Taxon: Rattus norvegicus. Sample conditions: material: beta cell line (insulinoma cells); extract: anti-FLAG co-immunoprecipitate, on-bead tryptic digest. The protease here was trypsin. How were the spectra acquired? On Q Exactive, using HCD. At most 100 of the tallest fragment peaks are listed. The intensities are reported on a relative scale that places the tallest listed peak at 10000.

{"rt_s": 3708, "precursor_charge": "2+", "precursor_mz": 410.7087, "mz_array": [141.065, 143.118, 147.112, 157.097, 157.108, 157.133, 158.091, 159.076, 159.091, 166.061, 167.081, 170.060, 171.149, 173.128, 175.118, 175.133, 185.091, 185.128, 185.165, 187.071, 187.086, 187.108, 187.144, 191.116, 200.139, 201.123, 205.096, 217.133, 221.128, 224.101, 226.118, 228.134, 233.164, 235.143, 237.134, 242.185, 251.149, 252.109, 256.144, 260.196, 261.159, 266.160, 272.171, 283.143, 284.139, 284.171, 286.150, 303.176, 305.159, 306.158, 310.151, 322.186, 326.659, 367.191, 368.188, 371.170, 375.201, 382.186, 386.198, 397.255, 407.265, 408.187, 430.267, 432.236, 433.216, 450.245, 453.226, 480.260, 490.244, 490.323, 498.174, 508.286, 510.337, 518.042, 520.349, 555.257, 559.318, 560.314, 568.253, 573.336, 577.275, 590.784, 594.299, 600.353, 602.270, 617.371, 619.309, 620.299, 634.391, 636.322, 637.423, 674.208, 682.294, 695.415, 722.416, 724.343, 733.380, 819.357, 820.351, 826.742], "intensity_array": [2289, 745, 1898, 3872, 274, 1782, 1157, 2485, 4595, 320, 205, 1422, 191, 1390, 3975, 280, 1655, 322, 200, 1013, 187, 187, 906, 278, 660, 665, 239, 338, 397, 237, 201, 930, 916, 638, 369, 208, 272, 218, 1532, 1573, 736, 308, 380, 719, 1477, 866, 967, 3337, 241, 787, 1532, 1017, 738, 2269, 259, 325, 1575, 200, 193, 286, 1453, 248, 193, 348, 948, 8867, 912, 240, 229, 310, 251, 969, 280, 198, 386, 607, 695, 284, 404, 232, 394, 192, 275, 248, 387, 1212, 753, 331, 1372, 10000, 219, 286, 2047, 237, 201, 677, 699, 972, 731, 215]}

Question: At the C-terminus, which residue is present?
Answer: Arginine (R)

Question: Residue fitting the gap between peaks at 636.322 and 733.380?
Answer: A gap of 97.058 fits proline (P), residue mass 97.053.

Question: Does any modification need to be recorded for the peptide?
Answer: No, none.

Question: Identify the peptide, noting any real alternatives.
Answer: SPWFGAR
Chance of being right: 98%

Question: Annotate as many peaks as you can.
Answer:
a2: 157.097
y1-H2O: 157.108
y1-NH3: 158.091
W immonium: 159.091
b2-H2O: 167.081
y1: 175.118
b2: 185.091
int FG: 205.096
int PW-CO: 256.144
int PW: 284.139
y3-NH3: 286.150
y3: 303.176
y5-NH3++: 310.151
y6++: 367.191
b3: 371.170
y4-H2O: 432.236
y4-NH3: 433.216
y4: 450.245
y5: 636.322
y6: 733.380
Probable co-eluting peptide: FYVHNDMFR [z=3] - y2 322.186, y3 453.226, y4 568.253, y5 682.294, y6 819.357